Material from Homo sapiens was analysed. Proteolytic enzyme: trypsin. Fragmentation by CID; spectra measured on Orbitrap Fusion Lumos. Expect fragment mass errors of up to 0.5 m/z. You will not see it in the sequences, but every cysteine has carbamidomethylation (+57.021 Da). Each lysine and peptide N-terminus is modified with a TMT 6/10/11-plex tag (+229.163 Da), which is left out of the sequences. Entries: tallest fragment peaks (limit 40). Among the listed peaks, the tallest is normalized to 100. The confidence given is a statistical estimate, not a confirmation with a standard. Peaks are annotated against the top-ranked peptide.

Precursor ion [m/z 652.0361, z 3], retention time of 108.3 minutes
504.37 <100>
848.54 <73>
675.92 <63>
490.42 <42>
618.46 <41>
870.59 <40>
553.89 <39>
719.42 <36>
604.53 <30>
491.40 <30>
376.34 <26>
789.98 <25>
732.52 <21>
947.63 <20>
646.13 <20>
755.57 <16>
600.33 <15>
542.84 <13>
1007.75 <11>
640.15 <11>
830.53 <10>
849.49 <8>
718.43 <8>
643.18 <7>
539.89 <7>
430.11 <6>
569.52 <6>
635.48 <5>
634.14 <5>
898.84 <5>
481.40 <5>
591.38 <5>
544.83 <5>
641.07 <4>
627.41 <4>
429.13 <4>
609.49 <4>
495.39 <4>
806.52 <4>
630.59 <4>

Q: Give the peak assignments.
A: y1 = 376.34, y2 = 491.40, b7-H2O(2+) = 495.39, b7(2+) = 504.37, y7(2+) = 542.84, b8(2+) = 553.89, b3 = 569.52, y8-H2O(2+) = 591.38, y8(2+) = 600.33, y3 = 604.53, b9(2+) = 618.46, precursor-H2O(3+) = 646.13, b10(2+) = 675.92, y4 = 719.42, b11(2+) = 732.52, b5 = 755.57, b12(2+) = 789.98, y12(2+) = 806.52, y5-H2O = 830.53, y5 = 848.54, y5+i = 849.49, b6 = 870.59, y6 = 947.63, b7 = 1007.75

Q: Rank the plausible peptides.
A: ILIGEDHVEDLDK (prob. 0.99)

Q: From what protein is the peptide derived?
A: Transcription factor E2F8 (E2F8, A0AVK6), residues 293 to 305.

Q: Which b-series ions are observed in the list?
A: b3, b5, b6, b7, b8, b9, b10, b11 and b12.

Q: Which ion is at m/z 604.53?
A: Identity of m/z 604.53: y3 - the last 3 residues (LDK), charge 1+.